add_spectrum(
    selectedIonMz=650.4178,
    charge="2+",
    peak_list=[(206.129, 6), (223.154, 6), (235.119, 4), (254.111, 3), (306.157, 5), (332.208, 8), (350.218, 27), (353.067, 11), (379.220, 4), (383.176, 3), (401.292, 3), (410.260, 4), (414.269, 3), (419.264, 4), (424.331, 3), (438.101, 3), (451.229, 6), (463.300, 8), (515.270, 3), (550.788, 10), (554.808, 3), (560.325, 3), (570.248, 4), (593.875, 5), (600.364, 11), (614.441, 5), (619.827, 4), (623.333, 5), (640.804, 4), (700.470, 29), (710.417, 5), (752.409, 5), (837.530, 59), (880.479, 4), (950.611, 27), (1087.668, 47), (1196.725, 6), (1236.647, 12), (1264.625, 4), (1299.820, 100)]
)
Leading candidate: IVHIHSVIILR (prob. 99%)
Mods: none
Error: +1.8 ppm
Bond coverage: 6 of 10
Precursor neutral mass: 1298.821 Da
Matched peaks: parent = 1299.820, y7 = 837.530, y9 = 1087.668, y6 = 700.470, b3 = 350.218, y8 = 950.611, b5 = 600.364, b4 = 463.300, b3-H2O = 332.208, y10^2 = 593.875, y7^2 = 419.264, y7-H2O^2 = 410.260, y3 = 401.292

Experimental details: In terms of species, the sample is from Mus musculus. Sample conditions: treatment: proximity-dependent biotinylation of Lima1 interactors; extract: anti-biotin antibody enrichment of biotinylated peptides. Proteolytic enzyme: trypsin. Measured on timsTOF Pro. The peak lists were processed by MaxQuant, which moves fragments of known charge to their 1+ m/z.